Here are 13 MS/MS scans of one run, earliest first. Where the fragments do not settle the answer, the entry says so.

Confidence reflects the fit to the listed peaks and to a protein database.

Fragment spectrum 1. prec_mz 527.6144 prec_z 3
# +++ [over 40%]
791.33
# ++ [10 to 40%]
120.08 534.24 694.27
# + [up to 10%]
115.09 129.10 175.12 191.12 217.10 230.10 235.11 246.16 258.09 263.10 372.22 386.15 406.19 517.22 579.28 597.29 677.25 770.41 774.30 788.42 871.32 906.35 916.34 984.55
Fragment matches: 372.22 = y3 +PQK, 788.42 = y8, 984.55 = y10 +PV, 597.29 = b5, 129.10 = y1-H2O, 770.41 = y8-H2O, 579.28 = b5-H2O
Likeliest peptide: QELPEPVSSGGKPQK 60%; something unlisted 40%
Looks chimeric with: FDPC(+57.02)QC(+57.02)AR/2 at m/z 527.22, with 175.12 = y1, 246.16 = y2, 263.10 = b2, 406.19 = y3, 534.24 = y4, 694.27 = y5, 791.33 = y6, 906.35 = y7

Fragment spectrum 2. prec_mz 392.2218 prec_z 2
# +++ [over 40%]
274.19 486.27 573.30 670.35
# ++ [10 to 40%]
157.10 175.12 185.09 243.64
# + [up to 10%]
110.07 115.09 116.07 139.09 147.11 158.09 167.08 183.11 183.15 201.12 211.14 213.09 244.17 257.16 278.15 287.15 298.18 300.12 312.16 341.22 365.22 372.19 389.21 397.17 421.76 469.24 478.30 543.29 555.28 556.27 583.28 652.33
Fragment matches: 175.12 = y1 +R, 274.19 = y2 +V, 389.21 = y3 +D, 486.27 = y4 +P, 243.64 = y4^2+, 573.30 = y5 +S, 287.15 = y5^2+, 670.35 = y6 +P, 211.14 = b2 +LP, 298.18 = b3 +S, 158.09 = y1-NH3, 257.16 = y2-NH3, 372.19 = y3-NH3, 469.24 = y4-NH3, 555.28 = y5-H2O, 556.27 = y5-NH3, 278.15 = y5-H2O^2+, 652.33 = y6-H2O, 183.15 = a2, 157.10 = int(PS-CO), 167.08 = int(PS-H2O), 185.09 = int(PS), 213.09 = int(PD), 300.12 = int(SPD), 312.16 = int(PDV), 397.17 = int(PSPD)
Likeliest peptide: LPSPDVR 99%

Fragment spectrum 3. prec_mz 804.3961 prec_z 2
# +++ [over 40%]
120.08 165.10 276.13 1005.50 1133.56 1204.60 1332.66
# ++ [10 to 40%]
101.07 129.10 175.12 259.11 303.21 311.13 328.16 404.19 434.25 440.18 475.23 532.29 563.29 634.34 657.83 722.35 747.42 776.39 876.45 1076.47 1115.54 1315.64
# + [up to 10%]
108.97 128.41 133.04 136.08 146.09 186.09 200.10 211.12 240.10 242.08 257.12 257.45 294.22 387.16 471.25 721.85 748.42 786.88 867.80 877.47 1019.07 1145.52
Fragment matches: 175.12 = y1 +R, 303.21 = y2 +K, 434.25 = y3 +M, 563.29 = y4 +E, 634.34 = y5 +A, 747.42 = y6 +L, 876.45 = y7 +E, 1005.50 = y8 +E, 1133.56 = y9 +Q, 1204.60 = y10 +A, 1332.66 = y11 +Q, 276.13 = b2 +FQ, 404.19 = b3 +Q, 475.23 = b4 +A, 1115.54 = y9-H2O, 1315.64 = y11-NH3, 657.83 = y11-H2O^2+, 721.85 = y12-H2O^2+, 722.35 = y12-NH3^2+, 259.11 = b2-NH3, 387.16 = b3-NH3, 200.10 = int(QA), 257.12 = int(QQ), 328.16 = int(QQA), 101.07 = imm Q, 120.08 = imm F
Likeliest peptide: FQQAQEELAEMKR 99%

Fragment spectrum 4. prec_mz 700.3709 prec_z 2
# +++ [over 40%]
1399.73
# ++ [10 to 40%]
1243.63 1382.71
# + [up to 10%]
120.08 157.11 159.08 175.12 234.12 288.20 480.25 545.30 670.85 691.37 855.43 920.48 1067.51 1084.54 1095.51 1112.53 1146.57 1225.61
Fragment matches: 175.12 = y1 +R, 288.20 = y2 +I, 545.30 = y4 +QE, 920.48 = y7 +VFE, 1146.57 = y9 +PE, 1243.63 = y10 +P, 480.25 = b4, 855.43 = b7 +VFE, 1112.53 = b9 +QE, 1225.61 = b10 +I, 157.11 = y1-H2O, 1095.51 = b9-NH3, 1084.54 = a9, 691.37 = precursor-H2O^2+, 1399.73 = precursor, 120.08 = imm F
Likeliest peptide: RPPEVFEQEIR 99%

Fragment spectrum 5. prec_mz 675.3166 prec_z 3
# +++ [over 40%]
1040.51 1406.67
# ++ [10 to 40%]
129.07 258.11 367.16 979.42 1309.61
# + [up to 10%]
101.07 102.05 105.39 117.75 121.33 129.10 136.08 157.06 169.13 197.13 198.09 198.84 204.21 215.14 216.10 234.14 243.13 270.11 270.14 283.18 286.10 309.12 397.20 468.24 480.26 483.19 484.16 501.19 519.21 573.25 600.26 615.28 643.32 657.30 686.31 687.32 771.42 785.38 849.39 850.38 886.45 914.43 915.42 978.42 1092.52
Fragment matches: 480.26 = y4, 643.32 = y5 +Y, 771.42 = y6 +K, 886.45 = y7 +D, 1040.51 = y9 +PG, 1309.61 = y12 +PGD, 1406.67 = y13 +P, 519.21 = b5, 157.06 = b2-H2O, 286.10 = b3-H2O, 501.19 = b5-H2O, 600.26 = b6-H2O, 169.13 = int(VP-CO), 197.13 = int(VP), 198.09 = int(NT-H2O), 216.10 = int(NT), 270.11 = int(PGD), 367.16 = int(PPGD), 102.05 = imm E, 136.08 = imm Y
Likeliest peptide: SSENTVPPGDPGDKYSAFR 90%
Looks chimeric with: GAEIEYAM(+15.99)AYSK/2 at m/z 674.81, with 129.07 = b2, 234.14 = y2, 258.11 = b3, 468.24 = y4, 615.28 = y5, 686.31 = y6, 849.39 = y7

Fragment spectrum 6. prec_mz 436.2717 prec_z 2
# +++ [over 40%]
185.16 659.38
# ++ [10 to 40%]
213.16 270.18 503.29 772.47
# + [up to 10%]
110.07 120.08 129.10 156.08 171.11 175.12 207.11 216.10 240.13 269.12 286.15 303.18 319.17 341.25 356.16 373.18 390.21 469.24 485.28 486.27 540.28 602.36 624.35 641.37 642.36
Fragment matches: 175.12 = y1 +R, 303.18 = y2 +Q, 390.21 = y3 +S, 503.29 = y4 +L, 602.36 = y5 +V, 659.38 = y6 +G, 772.47 = y7 +L, 213.16 = b2 +VL, 270.18 = b3 +G, 286.15 = y2-NH3, 373.18 = y3-NH3, 485.28 = y4-H2O, 486.27 = y4-NH3, 641.37 = y6-H2O, 642.36 = y6-NH3, 185.16 = a2, 171.11 = int(LG), 216.10 = int(SQ)
Likeliest peptide: VLGVLSQR 99%

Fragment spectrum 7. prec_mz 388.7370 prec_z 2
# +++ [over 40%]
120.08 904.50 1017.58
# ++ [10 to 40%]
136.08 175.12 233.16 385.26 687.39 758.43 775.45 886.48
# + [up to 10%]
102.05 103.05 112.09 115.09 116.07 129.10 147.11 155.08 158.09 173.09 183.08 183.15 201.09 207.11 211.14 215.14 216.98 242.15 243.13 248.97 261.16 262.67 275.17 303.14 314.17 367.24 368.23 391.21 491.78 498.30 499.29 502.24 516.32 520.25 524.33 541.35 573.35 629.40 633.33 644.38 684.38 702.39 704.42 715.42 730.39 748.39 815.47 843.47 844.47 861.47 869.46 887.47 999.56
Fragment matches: 147.11 = y1 +K, 275.17 = y3 +GA, 516.32 = y5 +QL, 629.40 = y6 +L, 261.16 = b2 +FL, 129.10 = y1-H2O, 499.29 = y5-NH3, 233.16 = a2, 242.15 = int(LGA), 120.08 = imm F
Likeliest peptide: FLQLGAK 80%; something unlisted 20%

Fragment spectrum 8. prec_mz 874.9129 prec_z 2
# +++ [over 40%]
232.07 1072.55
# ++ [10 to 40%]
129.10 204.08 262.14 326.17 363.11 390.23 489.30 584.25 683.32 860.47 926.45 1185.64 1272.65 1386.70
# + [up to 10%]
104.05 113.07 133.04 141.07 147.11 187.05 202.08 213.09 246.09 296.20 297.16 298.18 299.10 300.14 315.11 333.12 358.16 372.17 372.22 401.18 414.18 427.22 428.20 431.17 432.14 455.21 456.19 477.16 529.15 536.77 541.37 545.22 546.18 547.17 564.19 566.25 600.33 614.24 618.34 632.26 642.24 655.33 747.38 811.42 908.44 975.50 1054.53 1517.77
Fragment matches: 147.11 = y1 +K, 262.14 = y2 +D, 390.23 = y3 +K, 489.30 = y4 +V, 618.34 = y5 +E, 747.38 = y6 +E, 860.47 = y7 +I, 975.50 = y8 +D, 1072.55 = y9 +P, 536.77 = y9^2+, 1185.64 = y10 +L, 1386.70 = y12 +NS, 232.07 = b2 +C(+57.02)A, 363.11 = b3 +M, 477.16 = b4 +N, 564.19 = b5 +S, 129.10 = y1-H2O, 372.22 = y3-H2O, 600.33 = y5-H2O, 1054.53 = y9-H2O, 546.18 = b5-H2O, 547.17 = b5-NH3, 133.04 = a1, 204.08 = a2, 202.08 = int(NS), 213.09 = int(PD), 246.09 = int(MN), 298.18 = int(SLP), 315.11 = int(MNS-H2O), 326.17 = int(LPD), 333.12 = int(MNS), 358.16 = int(DIE), 372.17 = int(IEE), 455.21 = int(PDIE), 584.25 = int(PDIEE), 683.32 = int(PDIEEV), 104.05 = imm M
Likeliest peptide: C(+57.02)AMNSLPDIEEVKDK 99%

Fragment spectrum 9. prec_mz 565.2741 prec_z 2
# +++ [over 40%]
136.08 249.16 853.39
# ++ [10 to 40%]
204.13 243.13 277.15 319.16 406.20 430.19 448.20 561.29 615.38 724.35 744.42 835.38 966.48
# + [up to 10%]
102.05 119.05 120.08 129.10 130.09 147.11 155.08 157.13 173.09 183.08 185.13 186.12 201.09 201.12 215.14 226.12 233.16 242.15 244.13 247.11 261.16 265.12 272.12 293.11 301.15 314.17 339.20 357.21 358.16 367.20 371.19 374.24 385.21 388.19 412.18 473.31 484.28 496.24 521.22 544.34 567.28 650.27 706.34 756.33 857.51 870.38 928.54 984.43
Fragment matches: 147.11 = y1 +K, 204.13 = y2 +G, 319.16 = y3 +D, 448.20 = y4 +E, 561.29 = y5 +L, 724.35 = y6 +Y, 853.39 = y7 +E, 966.48 = y8 +L, 277.15 = b2 +YL, 406.20 = b3 +E, 129.10 = y1-H2O, 130.09 = y1-NH3, 186.12 = y2-H2O, 301.15 = y3-H2O, 430.19 = y4-H2O, 706.34 = y6-H2O, 835.38 = y7-H2O, 388.19 = b3-H2O, 249.16 = a2, 215.14 = int(LE-CO), 243.13 = int(LE), 265.12 = int(EY-CO), 293.11 = int(EY), 358.16 = int(LED), 521.22 = int(YLED), 102.05 = imm E, 136.08 = imm Y
Likeliest peptide: YLEYLEDGK 99%

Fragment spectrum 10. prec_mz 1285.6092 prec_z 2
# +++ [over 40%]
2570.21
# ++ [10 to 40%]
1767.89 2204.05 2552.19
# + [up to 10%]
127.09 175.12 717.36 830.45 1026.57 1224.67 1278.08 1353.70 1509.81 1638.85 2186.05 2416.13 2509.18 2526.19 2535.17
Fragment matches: 175.12 = y1 +R, 717.36 = y9, 830.45 = y10 +L, 1026.57 = y12 +PV, 1224.67 = y14 +PT, 1353.70 = y15 +E, 1509.81 = y16 +R, 1638.85 = y17 +E, 1767.89 = y18 +E, 2204.05 = y22, 2416.13 = y24 +PD, 2186.05 = y22-H2O, 127.09 = a2, 2570.21 = precursor
Likeliest peptide: GPPDFSSDEEREPTPVLGSGAAAAGR 90%

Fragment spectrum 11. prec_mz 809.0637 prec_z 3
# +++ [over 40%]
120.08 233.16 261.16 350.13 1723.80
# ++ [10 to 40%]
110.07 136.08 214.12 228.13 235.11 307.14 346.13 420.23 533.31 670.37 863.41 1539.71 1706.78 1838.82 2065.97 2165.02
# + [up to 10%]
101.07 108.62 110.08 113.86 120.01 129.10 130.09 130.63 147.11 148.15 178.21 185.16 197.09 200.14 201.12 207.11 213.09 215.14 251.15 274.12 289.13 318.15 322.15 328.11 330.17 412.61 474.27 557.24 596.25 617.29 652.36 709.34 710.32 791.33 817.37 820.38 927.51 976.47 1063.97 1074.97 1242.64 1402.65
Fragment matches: 147.11 = y1 +K, 307.14 = y2 +C(+57.02), 420.23 = y3 +I, 533.31 = y4 +L, 670.37 = y5 +H, 927.51 = y8 +GTV, 1242.64 = y11 +SNN, 1402.65 = y12 +C(+57.02), 1539.71 = y13 +H, 1723.80 = y15 +PS, 1838.82 = y16 +D, 976.47 = y17^2+ +L, 2065.97 = y18 +N, 2165.02 = y19 +V, 261.16 = b2 +FL, 474.27 = b4 +VN, 129.10 = y1-H2O, 130.09 = y1-NH3, 289.13 = y2-H2O, 1706.78 = y15-NH3, 233.16 = a2, 200.14 = int(NL-CO), 201.12 = int(TV), 213.09 = int(DP), 214.12 = int(VN), 228.13 = int(NL), 251.15 = int(HL), 274.12 = int(IC(+57.02)), 322.15 = int(PSH), 110.07 = imm H, 120.08 = imm F
Likeliest peptide: FLVNLDPSHC(+57.02)SNNGTVHLIC(+57.02)K 99%

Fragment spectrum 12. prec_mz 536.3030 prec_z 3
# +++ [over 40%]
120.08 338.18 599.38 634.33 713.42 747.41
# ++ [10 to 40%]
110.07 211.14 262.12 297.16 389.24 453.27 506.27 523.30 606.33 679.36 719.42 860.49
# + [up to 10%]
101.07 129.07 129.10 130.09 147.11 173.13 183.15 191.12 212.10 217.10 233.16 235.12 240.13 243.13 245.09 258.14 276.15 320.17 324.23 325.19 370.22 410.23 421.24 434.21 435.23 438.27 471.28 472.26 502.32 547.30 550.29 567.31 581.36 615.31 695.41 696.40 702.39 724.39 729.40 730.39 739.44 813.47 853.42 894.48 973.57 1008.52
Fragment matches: 147.11 = y1 +K, 276.15 = y2 +E, 389.24 = y3 +L, 502.32 = y4 +L, 599.38 = y5 +P, 713.42 = y6 +N, 860.49 = y7 +F, 973.57 = y8 +I, 338.18 = b3 +SLH, 435.23 = b4 +P, 506.27 = b5 +A, 634.33 = b6 +Q, 747.41 = b7 +I, 894.48 = b8 +F, 1008.52 = b9 +N, 129.10 = y1-H2O, 130.09 = y1-NH3, 258.14 = y2-H2O, 581.36 = y5-H2O, 695.41 = y6-H2O, 696.40 = y6-NH3, 320.17 = b3-H2O, 729.40 = b7-H2O, 730.39 = b7-NH3, 173.13 = a2, 606.33 = a6, 719.42 = a7, 183.15 = int(PL-CO), 211.14 = int(PL), 212.10 = int(NP), 235.12 = int(HP), 243.13 = int(LE), 262.12 = int(FN), 297.16 = int(PAQ), 324.23 = int(PLL), 325.19 = int(NPL), 434.21 = int(HPAQ), 438.27 = int(NPLL), 453.27 = int(PLLE), 472.26 = int(IFNP), 101.07 = imm Q, 110.07 = imm H, 120.08 = imm F
Likeliest peptide: SLHPAQIFNPLLEK 99%

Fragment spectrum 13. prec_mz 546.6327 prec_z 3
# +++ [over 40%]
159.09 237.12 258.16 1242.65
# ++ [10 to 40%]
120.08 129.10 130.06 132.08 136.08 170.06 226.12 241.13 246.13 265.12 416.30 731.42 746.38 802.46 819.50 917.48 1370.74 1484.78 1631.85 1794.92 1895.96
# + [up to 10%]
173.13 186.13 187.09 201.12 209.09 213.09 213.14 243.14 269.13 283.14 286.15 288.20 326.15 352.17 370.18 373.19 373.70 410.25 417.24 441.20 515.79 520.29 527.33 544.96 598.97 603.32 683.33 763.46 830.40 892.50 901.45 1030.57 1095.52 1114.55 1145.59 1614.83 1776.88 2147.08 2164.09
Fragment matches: 288.20 = y2 +LR, 520.29 = y4 +TM, 746.38 = y6 +PE, 373.70 = y6^2+, 763.46 = b6, 892.50 = b7 +E, 159.09 = imm W
Likeliest peptide: LLRPPWEPETMLR 90%

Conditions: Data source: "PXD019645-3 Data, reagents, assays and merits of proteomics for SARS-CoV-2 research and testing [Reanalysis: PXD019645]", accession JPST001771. Recorded for this sample: material: cells. For digestion, trypsin was used. Instrument | Orbitrap Fusion Lumos.